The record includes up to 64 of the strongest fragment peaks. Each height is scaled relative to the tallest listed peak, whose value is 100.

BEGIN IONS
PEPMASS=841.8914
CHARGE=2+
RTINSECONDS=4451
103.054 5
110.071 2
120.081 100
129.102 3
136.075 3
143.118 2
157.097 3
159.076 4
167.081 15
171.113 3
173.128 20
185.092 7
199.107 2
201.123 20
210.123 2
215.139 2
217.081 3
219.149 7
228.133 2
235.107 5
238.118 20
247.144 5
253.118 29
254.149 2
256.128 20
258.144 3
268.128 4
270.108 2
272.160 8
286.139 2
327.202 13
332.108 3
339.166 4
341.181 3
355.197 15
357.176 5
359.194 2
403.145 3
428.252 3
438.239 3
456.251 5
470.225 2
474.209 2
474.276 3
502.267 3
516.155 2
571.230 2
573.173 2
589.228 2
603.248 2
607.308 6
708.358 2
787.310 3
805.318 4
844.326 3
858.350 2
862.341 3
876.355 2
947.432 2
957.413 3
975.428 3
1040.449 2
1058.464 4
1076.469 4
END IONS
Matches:
* SLASEDSDGLTPSAVFS (0.99)
Modified residues: none
Molecular formula: C71H111N17O30
Cleavages seen: 8 of 16
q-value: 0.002
Specificity: one end was not made by the enzyme
Order taken from the database: S1-L2, E5-D8, P12-V15, F16-S17
Peak labels: 120.08 [imm. F] | 143.12 [int(GL-CO)] | 157.10 [int(PS-CO)] | 159.08 [int(AS)] | 167.08 [int(PS-H2O)] | 171.11 [int(GL)] | 173.13 [a2] | 185.09 [int(PS)] | 199.11 [int(TP)] | 201.12 [b2] | 215.14 [int(LT)] | 217.08 [int(SE)] | 219.15 [int(VF-CO)] | 235.11 [y2-H2O] | 238.12 [int(PSA-H2O)] | 247.14 [int(VF)] | 253.12 [y2] | 254.15 [b3-H2O] | 256.13 [int(PSA)] | 258.14 [int(SAV)] | 272.16 [b3] | 286.14 [int(DGL)] | 332.11 [int(SED)] | 341.18 [b4-H2O] | 355.20 [int(PSAV)] | 357.18 [int(TPSA)] | 359.19 [b4] | 403.15 [int(ASED)] | 470.23 [b5-H2O] | 502.27 [int(PSAVF)] | 607.31 [y6] | 708.36 [y7] | 787.31 [b8-H2O] | 805.32 [b8] | 844.33 [b9-H2O] | 862.34 [b9] | 947.43 [a10] | 957.41 [b10-H2O] | 975.43 [b10] | 1058.46 [b11-H2O] | 1076.47 [b11]

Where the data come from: Sampled organism(s): Arabidopsis thaliana. Sample details: genotype: FER-GFP transgenic; treatment: FER-GFP pull-down. Proteins were subjected to digestion with trypsin. For these measurements the instrument was Q Exactive Plus and fragmentation was done by HCD.